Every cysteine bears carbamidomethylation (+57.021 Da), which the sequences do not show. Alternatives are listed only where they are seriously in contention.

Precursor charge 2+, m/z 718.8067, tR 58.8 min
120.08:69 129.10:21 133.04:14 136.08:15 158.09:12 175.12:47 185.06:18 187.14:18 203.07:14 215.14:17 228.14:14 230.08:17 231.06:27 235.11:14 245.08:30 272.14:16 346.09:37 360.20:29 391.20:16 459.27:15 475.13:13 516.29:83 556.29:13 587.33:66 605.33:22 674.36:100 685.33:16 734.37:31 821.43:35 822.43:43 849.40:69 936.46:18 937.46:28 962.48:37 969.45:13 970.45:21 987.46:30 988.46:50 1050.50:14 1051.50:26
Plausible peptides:
- DDDELDETLSER (confidence 0.99)
Modifications: none
Chemical formula: C56H89N15O29
Cleavages seen: 8 of 11
Organism: Mus musculus
Termini: one end was not made by the enzyme
Residues whose order the peaks leave open: T8-L9, S10-E11
Fragment ions: 849.40 [y7]; 175.12 [y1]; 346.09 [b3]; 962.48 [y8]; 734.37 [y6]; 231.06 [b2]; 605.33 [y5]; 391.20 [y3]; 203.07 [a2]; 475.13 [b4]; 158.09 [y1-NH3]

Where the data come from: Proteins reduced (DTT), alkylated (iodoacetamide), trypsin digested twice, desalted on C18/HLB; intact glycopeptides enriched by Oasis MAX and/or ZIC-HILIC in different orders; some treated with exoglycosidases; LC-MS/MS on Orbitrap Fusion Lumos with stepped collision energy. Sample details: organism: Mus musculus; material: brain; treatment: sialidase. Digestion was done with trypsin. The instrument in this experiment was Orbitrap Fusion Lumos; ions were fragmented by HCD.